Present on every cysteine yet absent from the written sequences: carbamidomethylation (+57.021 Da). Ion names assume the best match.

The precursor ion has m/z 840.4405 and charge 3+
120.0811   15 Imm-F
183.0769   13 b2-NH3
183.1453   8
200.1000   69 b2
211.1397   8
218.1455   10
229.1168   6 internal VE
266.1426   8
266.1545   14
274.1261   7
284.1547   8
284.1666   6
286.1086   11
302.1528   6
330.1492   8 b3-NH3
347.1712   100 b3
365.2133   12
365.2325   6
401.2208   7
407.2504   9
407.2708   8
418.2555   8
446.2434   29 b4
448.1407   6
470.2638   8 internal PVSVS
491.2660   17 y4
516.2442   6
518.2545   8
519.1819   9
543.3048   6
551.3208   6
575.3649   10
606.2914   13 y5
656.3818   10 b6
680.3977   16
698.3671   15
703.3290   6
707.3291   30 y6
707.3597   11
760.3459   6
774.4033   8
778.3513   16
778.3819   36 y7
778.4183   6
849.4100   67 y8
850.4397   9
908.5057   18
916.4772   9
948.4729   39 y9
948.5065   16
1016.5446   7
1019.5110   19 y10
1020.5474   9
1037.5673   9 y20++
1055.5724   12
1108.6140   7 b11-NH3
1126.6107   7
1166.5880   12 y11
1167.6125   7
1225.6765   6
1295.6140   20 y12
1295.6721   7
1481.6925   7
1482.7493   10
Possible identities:
#1 AQFVPLPVSVSVEFAVAATDCIAK (almost certain)
Modifications: only the fixed ones
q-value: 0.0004
Species: Bos taurus
Measured neutral mass: 2518.300 Da
Order not fixed by the main ion series: A1-Q2, P5-L6, P7-V12, C21-K24

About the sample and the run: The origin of the sample is Homo sapiens. Deep one-shot shotgun proteome profiling of an adult human dermal fibroblast cell line using a two-meter monolithic silica C18 capillary column without prefractionation. Triplicate measurements were merged to build a customised protein database for a project on iPS cells. Peptides were generated by digestion with trypsin. The mass spectrometer used for acquisition was TripleTOF 5600.